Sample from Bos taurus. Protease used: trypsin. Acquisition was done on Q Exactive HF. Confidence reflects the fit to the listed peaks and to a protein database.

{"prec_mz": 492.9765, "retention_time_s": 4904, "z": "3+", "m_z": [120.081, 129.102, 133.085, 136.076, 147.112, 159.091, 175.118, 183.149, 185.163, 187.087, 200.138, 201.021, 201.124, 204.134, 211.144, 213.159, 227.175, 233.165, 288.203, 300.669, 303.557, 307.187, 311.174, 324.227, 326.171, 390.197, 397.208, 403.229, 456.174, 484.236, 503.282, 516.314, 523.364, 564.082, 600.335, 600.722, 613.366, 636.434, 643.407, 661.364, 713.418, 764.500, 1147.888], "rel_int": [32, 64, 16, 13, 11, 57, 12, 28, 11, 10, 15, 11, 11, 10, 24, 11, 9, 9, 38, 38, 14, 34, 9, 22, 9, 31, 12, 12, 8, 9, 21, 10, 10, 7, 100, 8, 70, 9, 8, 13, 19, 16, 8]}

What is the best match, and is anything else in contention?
{"AKPLLLQLPIGEGK": "99%"}

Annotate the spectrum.
129.102  y1-H2O
147.112  y1
187.087  y4-NH3++
200.138  b2
204.134  y2
300.669  y6++
324.227  int PLL
390.197  y4
397.208  int PIGE
503.282  y5
523.364  b5
600.335  y6
713.418  y7
764.500  b7

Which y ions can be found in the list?
y1, y2, y4, y5, y6 and y7.

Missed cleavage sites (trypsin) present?
The peptide contains none.

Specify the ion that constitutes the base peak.
m/z 600.335 is assigned as y6, that is, the last 6 residues (PIGEGK), charge 1+.

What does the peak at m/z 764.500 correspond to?
m/z 764.500, ion b7, the first 7 residues (AKPLLLQ), charge 1+.